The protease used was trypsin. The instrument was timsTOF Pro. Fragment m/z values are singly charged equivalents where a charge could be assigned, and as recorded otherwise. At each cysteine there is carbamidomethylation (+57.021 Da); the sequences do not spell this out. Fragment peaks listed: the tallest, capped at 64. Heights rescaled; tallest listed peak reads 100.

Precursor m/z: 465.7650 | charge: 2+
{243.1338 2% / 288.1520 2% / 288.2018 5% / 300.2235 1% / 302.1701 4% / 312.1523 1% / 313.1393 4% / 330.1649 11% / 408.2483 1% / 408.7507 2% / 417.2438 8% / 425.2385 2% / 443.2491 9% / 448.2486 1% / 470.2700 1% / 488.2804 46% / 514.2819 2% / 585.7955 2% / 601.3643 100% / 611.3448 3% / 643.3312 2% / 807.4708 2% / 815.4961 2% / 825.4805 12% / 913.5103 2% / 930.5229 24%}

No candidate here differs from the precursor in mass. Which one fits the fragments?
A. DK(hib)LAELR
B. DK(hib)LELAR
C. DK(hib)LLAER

Pick A, DK(hib)LAELR. b and y ions that find a matching peak: 10 for A, 6 for B and 6 for C.

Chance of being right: 90%
Labelled peaks: {"y5": 601.3643, "y4": 488.2804, "p": 930.5229, "b2": 330.1649, "b3": 443.2491, "y3": 417.2438, "y2": 288.2018, "a2": 302.1701, "b2-NH3": 313.1393, "EL internal": 243.1338, "b4": 514.2819, "b3-H2O": 425.2385, "b5": 643.3312, "y6": 815.4961, "b2-H2O": 312.1523, "y6++": 408.2483, "y4-H2O": 470.2700}